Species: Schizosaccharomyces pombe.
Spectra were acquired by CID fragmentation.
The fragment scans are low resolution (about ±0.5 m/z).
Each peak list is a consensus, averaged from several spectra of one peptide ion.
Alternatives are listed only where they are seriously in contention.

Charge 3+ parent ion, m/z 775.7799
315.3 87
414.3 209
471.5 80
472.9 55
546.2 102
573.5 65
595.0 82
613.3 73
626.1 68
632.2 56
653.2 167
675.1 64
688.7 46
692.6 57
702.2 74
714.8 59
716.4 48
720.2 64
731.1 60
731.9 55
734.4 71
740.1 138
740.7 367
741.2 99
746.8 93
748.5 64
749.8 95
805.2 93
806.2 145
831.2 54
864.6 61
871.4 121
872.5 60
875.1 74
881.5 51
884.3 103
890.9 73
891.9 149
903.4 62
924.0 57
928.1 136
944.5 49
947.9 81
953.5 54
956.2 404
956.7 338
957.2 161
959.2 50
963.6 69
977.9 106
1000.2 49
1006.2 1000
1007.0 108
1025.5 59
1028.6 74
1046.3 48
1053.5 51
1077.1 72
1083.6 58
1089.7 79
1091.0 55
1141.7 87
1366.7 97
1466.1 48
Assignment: VGLYIPGGTAVLPSTALMLGVPAK
Match probability: 0.90
Other contenders: none
Calculated mass: 2324.3178 Da
Explained intensity: 42%
Fragment ions:
mz,ion
315.3,y3
414.3,y4
471.5,y5
734.4,y15^2+
546.2,b5
1141.7,b12
749.8,b16^2+
806.2,b17^2+
871.4,b18^2+
928.1,b19^2+
956.2,b20^2+
1006.2,b21^2+
740.7,b16-18^2+